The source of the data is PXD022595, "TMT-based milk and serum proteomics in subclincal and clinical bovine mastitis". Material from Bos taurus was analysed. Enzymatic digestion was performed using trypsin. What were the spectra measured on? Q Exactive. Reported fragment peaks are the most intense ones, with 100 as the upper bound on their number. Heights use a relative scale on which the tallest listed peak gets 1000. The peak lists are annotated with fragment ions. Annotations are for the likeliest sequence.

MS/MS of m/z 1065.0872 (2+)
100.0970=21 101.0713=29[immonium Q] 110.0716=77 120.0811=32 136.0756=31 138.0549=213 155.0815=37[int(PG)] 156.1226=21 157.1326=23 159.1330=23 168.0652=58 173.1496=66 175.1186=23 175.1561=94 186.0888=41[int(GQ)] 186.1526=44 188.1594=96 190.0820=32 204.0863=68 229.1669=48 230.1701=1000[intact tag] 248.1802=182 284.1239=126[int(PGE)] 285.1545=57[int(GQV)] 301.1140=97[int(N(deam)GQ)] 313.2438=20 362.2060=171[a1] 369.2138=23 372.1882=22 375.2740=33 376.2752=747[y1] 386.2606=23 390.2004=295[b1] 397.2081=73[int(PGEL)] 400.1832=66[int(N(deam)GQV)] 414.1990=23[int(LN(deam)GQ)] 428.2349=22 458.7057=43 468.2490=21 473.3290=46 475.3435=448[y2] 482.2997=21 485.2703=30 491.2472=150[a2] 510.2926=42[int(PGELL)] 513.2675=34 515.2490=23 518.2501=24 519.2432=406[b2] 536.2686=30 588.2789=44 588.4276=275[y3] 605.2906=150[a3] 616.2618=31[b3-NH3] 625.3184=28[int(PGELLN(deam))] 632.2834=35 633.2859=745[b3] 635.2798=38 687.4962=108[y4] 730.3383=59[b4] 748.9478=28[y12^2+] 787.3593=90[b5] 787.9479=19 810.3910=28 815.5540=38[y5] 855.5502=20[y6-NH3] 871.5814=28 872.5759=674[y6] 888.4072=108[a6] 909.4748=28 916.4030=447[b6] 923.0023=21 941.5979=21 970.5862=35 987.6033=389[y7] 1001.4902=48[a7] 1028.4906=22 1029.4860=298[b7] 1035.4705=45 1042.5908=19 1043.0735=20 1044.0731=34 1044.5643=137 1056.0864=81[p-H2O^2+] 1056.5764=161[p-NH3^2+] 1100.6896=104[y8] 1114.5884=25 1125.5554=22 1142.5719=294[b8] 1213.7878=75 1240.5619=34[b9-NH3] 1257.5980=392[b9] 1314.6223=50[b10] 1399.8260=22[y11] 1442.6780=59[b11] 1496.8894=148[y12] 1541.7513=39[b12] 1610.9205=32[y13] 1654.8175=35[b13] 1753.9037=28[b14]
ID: (tmt)-C(cam)ENPGELLN(deam)GQVIVK(tmt)
Confidence: firm
Not ruled out: -
Modified residues: a TMT 6/10/11-plex tag on the N-terminus, carbamidomethylation on C1, deamidation on N9 and a TMT 6/10/11-plex tag on K15 | Elemental formula: C87[13C]8H159N21[15N]2O29S | Theoretical neutral mass: 2128.1604 Da | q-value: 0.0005 | From protein: C4b-binding protein alpha chain (C4BPA, Q28065) | Residues: 112-126 | Stretches of unproven order: none